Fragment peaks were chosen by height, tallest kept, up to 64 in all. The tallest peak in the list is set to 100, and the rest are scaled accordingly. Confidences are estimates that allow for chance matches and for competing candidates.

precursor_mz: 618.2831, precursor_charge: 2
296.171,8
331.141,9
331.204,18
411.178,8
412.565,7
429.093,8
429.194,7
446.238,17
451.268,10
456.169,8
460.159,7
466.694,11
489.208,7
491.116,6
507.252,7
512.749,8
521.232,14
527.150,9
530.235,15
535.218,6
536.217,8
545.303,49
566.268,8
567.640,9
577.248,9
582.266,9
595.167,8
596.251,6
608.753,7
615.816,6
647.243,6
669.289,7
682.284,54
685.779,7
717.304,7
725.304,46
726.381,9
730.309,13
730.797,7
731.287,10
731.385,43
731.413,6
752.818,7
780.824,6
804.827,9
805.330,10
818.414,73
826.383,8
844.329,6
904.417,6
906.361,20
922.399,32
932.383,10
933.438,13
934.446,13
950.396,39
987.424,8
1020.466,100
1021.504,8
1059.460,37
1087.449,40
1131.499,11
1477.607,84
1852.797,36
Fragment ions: 1020.47 [y9] | 818.41 [y7] | 545.30 [y5] | 731.39 [y6] | 331.20 [y3] | 446.24 [y4] | 934.45 [y8 M+1] | 933.44 [y8] | 1131.50 [y10-17] | 566.27 [y10-17(2+)]
Top candidate: SQSDSWVDGVR
Match probability: 99%
Bond coverage: 7 of 10
Protein match: Down syndrome cell adhesion molecule isoform X1 (LOC106604927, A0A1S3RUM1)
Location: 204-214
Observed mass: 1234.552 Da

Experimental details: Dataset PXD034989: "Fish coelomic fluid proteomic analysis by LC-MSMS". Digestion of the proteins employed trypsin. Instrument used: timsTOF Pro.